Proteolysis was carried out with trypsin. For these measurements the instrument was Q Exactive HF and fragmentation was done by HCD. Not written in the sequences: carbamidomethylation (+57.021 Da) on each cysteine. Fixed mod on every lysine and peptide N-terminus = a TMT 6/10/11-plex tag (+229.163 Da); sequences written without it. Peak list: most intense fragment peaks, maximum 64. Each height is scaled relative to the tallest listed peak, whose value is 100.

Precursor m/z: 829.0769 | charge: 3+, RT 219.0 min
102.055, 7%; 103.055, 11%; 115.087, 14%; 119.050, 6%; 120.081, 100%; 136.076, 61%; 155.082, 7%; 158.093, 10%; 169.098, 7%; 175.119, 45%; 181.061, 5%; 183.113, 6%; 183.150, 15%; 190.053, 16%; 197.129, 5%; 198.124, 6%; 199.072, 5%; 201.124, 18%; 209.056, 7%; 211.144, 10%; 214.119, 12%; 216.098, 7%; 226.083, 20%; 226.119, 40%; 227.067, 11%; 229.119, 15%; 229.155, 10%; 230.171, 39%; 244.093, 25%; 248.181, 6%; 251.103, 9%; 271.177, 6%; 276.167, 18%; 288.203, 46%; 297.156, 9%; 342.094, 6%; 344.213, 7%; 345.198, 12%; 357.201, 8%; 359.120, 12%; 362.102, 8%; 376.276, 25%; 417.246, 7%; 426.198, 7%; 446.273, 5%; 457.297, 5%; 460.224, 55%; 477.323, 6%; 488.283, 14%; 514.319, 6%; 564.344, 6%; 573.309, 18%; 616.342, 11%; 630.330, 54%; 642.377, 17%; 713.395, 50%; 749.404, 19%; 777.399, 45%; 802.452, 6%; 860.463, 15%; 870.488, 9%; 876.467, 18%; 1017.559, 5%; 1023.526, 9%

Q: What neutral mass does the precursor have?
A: By the relation M = (m/z − 1.00728) × 3, M is 2484.209 Da.

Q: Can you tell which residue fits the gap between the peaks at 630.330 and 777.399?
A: For a gap of 147.069, the match is phenylalanine (F), with residue mass 147.068.

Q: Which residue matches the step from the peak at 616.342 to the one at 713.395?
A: Observed difference: 97.053. Matching residue: proline (P). Residue mass: 97.053.

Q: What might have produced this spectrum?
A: DDIGFVNEDLDYFPQAELR (confidence 99%)

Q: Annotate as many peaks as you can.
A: {"120.081": "imm. F", "136.076": "imm. Y", "460.224": "b2", "630.330": "b4", "713.395": "y6", "288.203": "y2", "777.399": "b5", "175.119": "y1", "226.119": "internal PQ", "230.171": "cleaved tag", "244.093": "internal NE", "226.083": "internal NE-H2O", "749.404": "a5", "573.309": "b3", "201.124": "internal DI-CO", "876.467": "b6", "229.119": "internal DI", "860.463": "y7", "488.283": "y4", "359.120": "internal NED", "214.119": "internal VN", "345.198": "b1", "616.342": "y5", "158.093": "y1-NH3", "297.156": "internal PQA", "1023.526": "y8", "357.201": "y6(2+)", "216.098": "internal NE-CO", "417.246": "y3", "426.198": "internal PQAE", "102.055": "imm. E", "198.124": "internal PQ-CO", "271.177": "y2-NH3"}

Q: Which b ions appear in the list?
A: b1, b2, b3, b4, b5 and b6.

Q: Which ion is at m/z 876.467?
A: The annotation at m/z 876.467 is b6, which stands for the first 6 residues (DDIGFV), charge 1+.

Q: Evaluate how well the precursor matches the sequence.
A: Using the theoretical m/z of 829.0743, one obtains an error of +3.1 ppm.